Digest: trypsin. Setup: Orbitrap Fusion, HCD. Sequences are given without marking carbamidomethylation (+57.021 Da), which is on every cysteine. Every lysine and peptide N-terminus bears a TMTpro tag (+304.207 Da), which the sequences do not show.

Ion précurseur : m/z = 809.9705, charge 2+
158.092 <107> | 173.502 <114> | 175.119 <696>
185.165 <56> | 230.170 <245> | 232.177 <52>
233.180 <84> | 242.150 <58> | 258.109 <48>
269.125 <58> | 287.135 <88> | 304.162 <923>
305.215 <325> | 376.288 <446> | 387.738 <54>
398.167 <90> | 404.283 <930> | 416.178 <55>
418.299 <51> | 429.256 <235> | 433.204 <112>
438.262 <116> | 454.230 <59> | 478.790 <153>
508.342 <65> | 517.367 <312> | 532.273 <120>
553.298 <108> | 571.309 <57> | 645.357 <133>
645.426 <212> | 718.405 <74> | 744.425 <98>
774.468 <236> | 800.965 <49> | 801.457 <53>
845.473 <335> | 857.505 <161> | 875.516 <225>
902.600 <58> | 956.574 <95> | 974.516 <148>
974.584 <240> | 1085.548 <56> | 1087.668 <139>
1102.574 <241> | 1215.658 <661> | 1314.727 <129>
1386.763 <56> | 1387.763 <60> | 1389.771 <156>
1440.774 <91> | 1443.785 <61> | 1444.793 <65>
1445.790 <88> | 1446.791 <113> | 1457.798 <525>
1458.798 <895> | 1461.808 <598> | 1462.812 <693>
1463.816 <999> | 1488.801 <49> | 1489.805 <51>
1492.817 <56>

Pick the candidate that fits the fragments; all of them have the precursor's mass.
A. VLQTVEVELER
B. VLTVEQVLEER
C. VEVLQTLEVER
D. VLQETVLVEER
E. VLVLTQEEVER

Answer D: VLQETVLVEER. Ion types: b and y; matched: 10 for A, 9 for B, 8 for C, 17 for D and 8 for E.

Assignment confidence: almost certain, 99%
What each peak is: 175.119 y1, 304.162 y2, 433.204 y3, 532.273 y4, 645.357 y5, 744.425 y6, 845.473 y7, 974.516 y8, 1102.574 y9, 1215.658 y10, 404.283 b1, 517.367 b2, 645.426 b3, 774.468 b4, 875.516 b5, 974.584 b6, 1087.668 b7, 158.092 y1-NH3, 287.135 y2-NH3, 416.178 y3-NH3, 1085.548 y9-NH3, 857.505 b5-H2O, 956.574 b6-H2O, 376.288 a1, 800.965 precursor-H2O²⁺, 801.457 precursor-NH3²⁺, 242.150 LQ internal, 258.109 QE internal, 305.215 cleaved tag